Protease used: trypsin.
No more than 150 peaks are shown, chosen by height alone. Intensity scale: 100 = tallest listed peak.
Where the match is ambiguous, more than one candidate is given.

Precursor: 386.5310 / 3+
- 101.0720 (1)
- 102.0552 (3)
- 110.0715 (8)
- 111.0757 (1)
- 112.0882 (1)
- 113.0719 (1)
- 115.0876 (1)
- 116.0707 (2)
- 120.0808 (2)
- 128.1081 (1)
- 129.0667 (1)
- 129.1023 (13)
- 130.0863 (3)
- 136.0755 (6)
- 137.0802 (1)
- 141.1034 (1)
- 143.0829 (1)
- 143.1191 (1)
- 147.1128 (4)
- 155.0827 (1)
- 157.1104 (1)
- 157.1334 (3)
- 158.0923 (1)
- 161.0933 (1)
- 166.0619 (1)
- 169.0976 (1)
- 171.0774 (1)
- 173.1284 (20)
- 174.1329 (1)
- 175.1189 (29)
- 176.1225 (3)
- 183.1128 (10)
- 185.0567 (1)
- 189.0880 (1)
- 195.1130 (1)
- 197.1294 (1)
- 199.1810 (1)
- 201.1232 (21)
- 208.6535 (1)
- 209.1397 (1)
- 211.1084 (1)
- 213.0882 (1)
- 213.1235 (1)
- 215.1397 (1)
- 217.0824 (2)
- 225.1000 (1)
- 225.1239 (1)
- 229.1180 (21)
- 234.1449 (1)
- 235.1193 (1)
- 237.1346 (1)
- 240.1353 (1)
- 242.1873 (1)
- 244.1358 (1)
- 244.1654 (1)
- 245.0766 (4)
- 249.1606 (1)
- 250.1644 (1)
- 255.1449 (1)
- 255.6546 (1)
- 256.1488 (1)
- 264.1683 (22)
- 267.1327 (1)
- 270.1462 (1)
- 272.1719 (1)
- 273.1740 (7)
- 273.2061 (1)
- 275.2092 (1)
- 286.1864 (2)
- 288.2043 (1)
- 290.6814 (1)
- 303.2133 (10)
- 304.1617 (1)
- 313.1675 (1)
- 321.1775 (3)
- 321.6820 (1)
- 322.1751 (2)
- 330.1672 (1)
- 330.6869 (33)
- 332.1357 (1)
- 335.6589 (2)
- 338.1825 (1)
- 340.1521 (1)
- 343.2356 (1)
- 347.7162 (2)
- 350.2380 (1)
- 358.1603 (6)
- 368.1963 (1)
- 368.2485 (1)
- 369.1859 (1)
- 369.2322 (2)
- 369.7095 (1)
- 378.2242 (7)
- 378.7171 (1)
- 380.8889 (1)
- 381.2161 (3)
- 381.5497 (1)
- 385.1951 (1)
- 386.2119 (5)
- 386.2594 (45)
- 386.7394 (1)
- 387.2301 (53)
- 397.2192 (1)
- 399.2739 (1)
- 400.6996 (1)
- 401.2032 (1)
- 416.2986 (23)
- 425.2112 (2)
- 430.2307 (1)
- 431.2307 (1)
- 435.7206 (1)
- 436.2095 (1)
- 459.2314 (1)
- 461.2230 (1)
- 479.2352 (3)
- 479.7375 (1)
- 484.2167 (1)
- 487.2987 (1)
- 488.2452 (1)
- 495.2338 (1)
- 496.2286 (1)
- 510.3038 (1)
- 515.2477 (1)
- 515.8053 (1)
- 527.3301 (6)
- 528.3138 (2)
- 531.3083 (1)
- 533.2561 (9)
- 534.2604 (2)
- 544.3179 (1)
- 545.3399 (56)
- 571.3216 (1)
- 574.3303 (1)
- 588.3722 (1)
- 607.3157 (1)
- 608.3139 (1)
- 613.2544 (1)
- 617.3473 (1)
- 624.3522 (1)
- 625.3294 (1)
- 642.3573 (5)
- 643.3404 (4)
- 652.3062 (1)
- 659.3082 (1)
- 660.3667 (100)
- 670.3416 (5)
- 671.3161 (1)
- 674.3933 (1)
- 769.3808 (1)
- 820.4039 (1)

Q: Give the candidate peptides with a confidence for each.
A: SLSTVHPDSSK
How sure: 0.99
Other possibilities: none

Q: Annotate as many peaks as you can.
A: 201.1232 [b2]; 173.1284 [a2]; 129.1023 [y1-H2O]; 183.1128 [b2-H2O]; 533.2561 [y5]; 110.0715 [imm(H)]; 147.1128 [y1]; 130.0863 [y1-NH3]; 479.2352 [y9++]; 321.1775 [y3]; 335.6589 [y6++]; 534.2604 [y5 isotope]; 652.3062 [y6-H2O]; 161.0933 [y3++]; 515.2477 [y5-H2O]; 479.7375 [y9++ isotope]; 174.1329 [a2 isotope]; 270.1462 [b3-H2O]; 769.3808 [y7]; 435.7206 [y8++]; 625.3294 [b6]; 304.1617 [b6-H2O++]; 267.1327 [y5++]; 111.0757 [imm(H) isotope]; 607.3157 [b6-H2O]; 313.1675 [b6++]; 234.1449 [y2]

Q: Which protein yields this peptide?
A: Sideroflexin-4 (Sfxn4, Q925N1), residues 68 to 78.

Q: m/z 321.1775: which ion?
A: Assignment for m/z 321.1775: y3, i.e. the last 3 residues (SSK), charge 1+.